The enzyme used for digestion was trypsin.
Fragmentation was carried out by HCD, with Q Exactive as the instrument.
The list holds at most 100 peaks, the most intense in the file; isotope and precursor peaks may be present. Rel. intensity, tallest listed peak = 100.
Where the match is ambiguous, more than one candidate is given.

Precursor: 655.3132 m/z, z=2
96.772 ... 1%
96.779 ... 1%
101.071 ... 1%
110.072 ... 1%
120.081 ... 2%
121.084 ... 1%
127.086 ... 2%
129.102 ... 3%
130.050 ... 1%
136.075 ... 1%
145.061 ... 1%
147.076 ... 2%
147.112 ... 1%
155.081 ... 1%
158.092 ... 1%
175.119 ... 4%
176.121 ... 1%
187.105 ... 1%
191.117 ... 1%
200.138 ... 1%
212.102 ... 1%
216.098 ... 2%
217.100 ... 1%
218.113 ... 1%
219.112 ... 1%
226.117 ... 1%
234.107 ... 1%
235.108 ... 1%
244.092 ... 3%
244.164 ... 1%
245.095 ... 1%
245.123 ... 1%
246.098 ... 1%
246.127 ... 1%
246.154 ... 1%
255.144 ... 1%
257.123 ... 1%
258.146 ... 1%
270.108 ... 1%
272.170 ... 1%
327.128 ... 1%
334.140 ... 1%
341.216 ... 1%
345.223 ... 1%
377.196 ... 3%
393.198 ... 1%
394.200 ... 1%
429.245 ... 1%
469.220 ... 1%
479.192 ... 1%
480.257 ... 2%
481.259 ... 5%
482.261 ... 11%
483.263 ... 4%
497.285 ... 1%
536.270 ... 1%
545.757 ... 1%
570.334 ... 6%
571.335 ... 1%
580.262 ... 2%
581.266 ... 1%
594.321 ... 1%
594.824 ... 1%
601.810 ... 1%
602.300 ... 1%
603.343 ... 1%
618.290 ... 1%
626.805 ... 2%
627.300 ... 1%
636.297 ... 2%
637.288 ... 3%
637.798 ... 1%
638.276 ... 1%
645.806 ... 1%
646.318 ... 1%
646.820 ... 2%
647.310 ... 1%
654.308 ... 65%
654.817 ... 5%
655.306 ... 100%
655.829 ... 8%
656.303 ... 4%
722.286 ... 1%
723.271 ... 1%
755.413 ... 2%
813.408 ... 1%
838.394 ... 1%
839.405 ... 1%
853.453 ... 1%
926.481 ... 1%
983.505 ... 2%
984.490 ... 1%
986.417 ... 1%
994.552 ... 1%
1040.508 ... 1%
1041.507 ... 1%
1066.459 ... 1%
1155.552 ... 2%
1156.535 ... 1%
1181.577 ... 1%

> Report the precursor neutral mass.
Result 1308.612 Da; calc: (m/z − 1.00728) × 2.

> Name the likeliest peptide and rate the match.
- GPN(+0.98)GGGNGQPQVAR (99%)

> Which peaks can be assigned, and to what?
Imm-Q at 101.071, a2 at 127.086, b2 at 155.081, y1-NH3 at 158.092, y1 at 175.119, y1 13C at 176.121, y2 at 246.154, b3 at 270.108, b4 at 327.128, y3 at 345.223, y5 at 570.334, y5 13C at 571.335, y13-NH3²⁺ at 618.290, y13²⁺ at 626.805, parent-H2O²⁺ at 646.318, parent-H2O²⁺ 13C at 646.820, b9-H2O at 722.286, b9-NH3 at 723.271, y7 at 755.413, y9 at 926.481, y10 at 983.505, y11 at 1040.508, y11 13C at 1041.507, y12 at 1155.552

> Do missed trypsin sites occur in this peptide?
No missed cleavages.

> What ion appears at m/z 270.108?
Peak m/z 270.108 -> b3: the first 3 residues (GPN), charge 1+.